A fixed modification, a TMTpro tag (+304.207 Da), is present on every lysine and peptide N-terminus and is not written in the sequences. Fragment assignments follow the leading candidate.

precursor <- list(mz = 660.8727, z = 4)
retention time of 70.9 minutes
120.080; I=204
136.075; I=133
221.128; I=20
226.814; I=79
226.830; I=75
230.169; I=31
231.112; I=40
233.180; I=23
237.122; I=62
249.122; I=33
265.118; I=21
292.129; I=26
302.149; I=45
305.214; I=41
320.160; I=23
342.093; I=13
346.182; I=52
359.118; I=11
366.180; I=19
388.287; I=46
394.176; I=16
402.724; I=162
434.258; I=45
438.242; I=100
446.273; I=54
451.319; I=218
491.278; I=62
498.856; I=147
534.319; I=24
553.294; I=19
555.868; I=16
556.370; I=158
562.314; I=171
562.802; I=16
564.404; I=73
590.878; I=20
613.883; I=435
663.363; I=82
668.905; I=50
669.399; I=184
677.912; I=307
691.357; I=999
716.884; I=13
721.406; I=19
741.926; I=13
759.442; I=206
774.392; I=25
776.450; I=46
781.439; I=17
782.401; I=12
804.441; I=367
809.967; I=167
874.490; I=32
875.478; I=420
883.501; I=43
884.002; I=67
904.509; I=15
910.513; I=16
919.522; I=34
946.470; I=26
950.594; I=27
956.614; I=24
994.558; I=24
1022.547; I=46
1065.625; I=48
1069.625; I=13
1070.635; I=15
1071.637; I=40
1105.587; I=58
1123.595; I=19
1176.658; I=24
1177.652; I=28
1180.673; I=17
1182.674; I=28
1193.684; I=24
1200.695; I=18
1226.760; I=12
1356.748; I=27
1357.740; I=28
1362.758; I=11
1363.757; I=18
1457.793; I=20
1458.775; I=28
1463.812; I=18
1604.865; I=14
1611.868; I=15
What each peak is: y1 451.319; y2 564.404; y3++ 498.856; y4++ 556.370; y5 1226.760; y5++ 613.883; y6++ 677.912; y7++ 759.442; y8++ 809.967; y9++ 883.501; b1 434.258; b2 491.278; b3 562.314; b4 691.357; b5 804.441; b6 875.478; b7 1022.547; b8 1123.595; y6-H2O++ 668.905; y6-NH3++ 669.399; y9-H2O++ 874.490; y10-NH3++ 910.513; b8-H2O 1105.587; a3 534.319; a4 663.363; a5 776.450; int(FT-CO) 221.128; int(FT-H2O) 231.112; int(TY-CO) 237.122; int(FT) 249.122; int(TY) 265.118; int(YQ) 292.129; int(AFT-H2O) 302.149; int(AFT) 320.160; int(QN(+0.98)D) 359.118; imm F 120.080; imm Y 136.075; intact tag 305.214; y9++ isotope 884.002
ID: EGAELAFTYQN(+0.98)DKLK
Estimated confidence: 99%
Theoretical neutral mass: 2639.4628 Da | Matched intensity: 78% | Cleavages seen: 14 of 14 | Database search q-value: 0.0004 | Order taken from the database: none

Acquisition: Cleaved with trypsin. Source instrument: Orbitrap Fusion Lumos.